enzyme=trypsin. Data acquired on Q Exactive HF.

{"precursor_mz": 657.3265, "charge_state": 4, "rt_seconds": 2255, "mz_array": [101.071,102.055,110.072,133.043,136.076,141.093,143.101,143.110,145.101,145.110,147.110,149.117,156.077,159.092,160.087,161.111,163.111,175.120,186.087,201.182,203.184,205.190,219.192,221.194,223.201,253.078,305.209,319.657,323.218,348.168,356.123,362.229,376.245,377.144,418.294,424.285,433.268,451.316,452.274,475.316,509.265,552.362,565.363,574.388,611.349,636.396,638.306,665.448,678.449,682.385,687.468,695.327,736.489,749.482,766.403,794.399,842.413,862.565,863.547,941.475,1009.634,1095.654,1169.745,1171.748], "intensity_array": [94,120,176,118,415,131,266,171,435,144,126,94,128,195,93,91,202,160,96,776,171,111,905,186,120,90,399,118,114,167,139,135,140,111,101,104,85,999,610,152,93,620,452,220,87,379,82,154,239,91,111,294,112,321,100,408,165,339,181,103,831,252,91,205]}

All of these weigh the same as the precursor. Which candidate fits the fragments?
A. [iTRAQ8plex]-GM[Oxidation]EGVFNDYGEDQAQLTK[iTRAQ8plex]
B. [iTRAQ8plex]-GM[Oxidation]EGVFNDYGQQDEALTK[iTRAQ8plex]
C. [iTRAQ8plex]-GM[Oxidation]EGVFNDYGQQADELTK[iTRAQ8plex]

Selected: B, [iTRAQ8plex]-GM[Oxidation]EGVFNDYGQQDEALTK[iTRAQ8plex].

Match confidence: very high, 99%
Assignments:
imm. Q: 101.071
imm. E: 102.055
imm. Y: 136.076
intact tag: 305.209
b1+: 362.229
int(FND): 377.144
y5++: 433.268
y1+: 451.316
b2+: 509.265
y2+: 552.362
b3+: 638.306
y3+: 665.448
b4+: 695.327
y4+: 736.489
a5+: 766.403
b5+: 794.399
b6+: 941.475